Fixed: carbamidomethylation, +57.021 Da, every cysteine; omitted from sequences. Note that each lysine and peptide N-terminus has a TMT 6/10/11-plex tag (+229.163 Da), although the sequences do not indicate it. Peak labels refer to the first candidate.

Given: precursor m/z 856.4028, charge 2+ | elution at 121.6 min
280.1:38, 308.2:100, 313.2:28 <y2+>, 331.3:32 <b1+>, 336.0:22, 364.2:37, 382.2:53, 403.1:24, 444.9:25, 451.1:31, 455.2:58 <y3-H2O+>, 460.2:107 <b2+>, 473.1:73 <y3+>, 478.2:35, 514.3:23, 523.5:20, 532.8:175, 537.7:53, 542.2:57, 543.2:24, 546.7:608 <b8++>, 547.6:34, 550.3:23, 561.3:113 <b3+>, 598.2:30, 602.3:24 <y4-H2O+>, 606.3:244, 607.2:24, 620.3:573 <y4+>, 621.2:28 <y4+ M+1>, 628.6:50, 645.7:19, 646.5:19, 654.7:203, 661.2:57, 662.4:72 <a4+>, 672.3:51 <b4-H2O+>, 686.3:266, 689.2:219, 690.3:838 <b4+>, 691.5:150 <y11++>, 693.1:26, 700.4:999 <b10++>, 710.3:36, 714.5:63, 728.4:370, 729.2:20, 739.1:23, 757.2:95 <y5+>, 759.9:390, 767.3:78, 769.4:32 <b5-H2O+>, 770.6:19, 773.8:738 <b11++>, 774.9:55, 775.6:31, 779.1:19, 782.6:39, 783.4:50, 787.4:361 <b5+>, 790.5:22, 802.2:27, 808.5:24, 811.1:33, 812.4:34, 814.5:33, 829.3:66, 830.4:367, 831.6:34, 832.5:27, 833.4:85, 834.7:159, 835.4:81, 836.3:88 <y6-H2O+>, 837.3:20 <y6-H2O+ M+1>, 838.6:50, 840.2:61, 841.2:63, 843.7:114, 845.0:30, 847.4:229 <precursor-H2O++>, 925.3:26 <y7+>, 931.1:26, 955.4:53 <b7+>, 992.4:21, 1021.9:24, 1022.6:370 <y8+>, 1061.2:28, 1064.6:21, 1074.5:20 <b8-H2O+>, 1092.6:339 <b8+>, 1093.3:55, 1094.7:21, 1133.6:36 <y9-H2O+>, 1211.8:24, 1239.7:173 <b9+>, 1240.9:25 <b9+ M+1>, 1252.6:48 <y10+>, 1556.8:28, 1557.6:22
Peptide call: TETEPAPHFCFF [0.99]
Chemical formula: C77[13C]4H111N16[15N]O22S
Precursor error: -0.3 ppm
Protein match: pyruvate, phosphate dikinase (PAPYR_9710, A0ABQ8UCJ7)
Location: 20-31
Taxon: Paratrimastix pyriformis
Termini: one end was not made by the enzyme

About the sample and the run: Species: Paratrimastix pyriformis. Sample conditions: material: cells; tmt channels: differential centrifugation subcellular fractions (LOPIT). The protein sample was treated with trypsin for digestion. MS instrument: Orbitrap Fusion | fragmentation: CID. Expect fragment mass errors of up to 0.5 m/z.